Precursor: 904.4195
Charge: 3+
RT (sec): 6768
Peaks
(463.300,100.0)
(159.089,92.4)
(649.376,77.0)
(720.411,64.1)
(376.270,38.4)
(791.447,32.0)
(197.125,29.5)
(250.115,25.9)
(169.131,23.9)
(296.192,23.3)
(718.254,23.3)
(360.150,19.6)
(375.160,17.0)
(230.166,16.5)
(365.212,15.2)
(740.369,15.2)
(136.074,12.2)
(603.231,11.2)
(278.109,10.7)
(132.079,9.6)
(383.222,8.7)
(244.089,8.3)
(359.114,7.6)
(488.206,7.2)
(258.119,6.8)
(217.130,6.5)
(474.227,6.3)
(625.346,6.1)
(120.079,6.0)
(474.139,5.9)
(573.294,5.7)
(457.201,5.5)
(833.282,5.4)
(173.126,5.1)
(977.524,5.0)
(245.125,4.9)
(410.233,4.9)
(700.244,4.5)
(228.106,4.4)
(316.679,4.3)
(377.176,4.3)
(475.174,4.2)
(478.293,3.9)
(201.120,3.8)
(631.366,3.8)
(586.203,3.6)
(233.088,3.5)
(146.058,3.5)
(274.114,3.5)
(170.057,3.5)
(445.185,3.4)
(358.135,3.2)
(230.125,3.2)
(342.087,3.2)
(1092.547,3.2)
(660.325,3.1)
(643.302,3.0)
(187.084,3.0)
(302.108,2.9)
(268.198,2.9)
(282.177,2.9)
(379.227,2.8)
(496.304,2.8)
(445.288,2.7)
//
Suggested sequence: NYPVVSIEDPFDQDDWAAWSK[TMT6plex]
How sure: 0.99
Modifications: a TMT 6/10/11-plex tag on K21 | Chemical formula: C122[13C]4H176N27[15N]O39 | Explained intensity: 89% | Backbone bonds with an ion: 12 of 20 | Protein match: Gamma-enolase (Eno2, P17183) | Protein positions: 286-306
Matched peaks: y1 (376.27), y2 (463.30), y3 (649.38), y4 (720.41), y5 (791.45), y6 (977.52), y7 (1092.55), b2 (278.11), b3 (375.16), b4 (474.23), b5 (573.29), b6 (660.33), y2-18 (445.29), y3-18 (631.37), y3-17^2+ (316.68), b3-17 (358.14), b4-17 (457.20), b6-17 (643.30), a2 (250.12), internal PV-28 (169.13), internal SI-28 (173.13), internal PV (197.13), internal SI (201.12), internal PF-28 (217.13), internal WA-28 (230.13), internal DQ (244.09), internal PF (245.13), internal WA (258.12), internal WS (274.11), internal PVV (296.19), internal DW (302.11), internal DQD (359.11), internal DPF (360.15), internal PVVS (383.22), internal SIED (445.19), internal DQDD (474.14), internal DPFD (475.17), internal PFDQ (488.21), internal PVVSI (496.30), internal PFDQD (603.23), internal PVVSIE (625.35), internal PFDQDD (718.25), F immonium (120.08), Y immonium (136.07), W immonium (159.09), whole tag (230.17)

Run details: The sample was obtained from Mus musculus. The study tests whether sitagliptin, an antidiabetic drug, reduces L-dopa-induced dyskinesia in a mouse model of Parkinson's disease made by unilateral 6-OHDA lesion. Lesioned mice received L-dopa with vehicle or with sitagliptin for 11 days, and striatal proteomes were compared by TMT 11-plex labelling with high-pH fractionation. Recorded for this sample: run type: fraction series; material: striatum; mixed conditions: vehicle + L-dopa and sitagliptin + L-dopa; fraction: fraction 01. enzyme=trypsin. MS2 spectra: HCD, acquired on Orbitrap Exploris 240.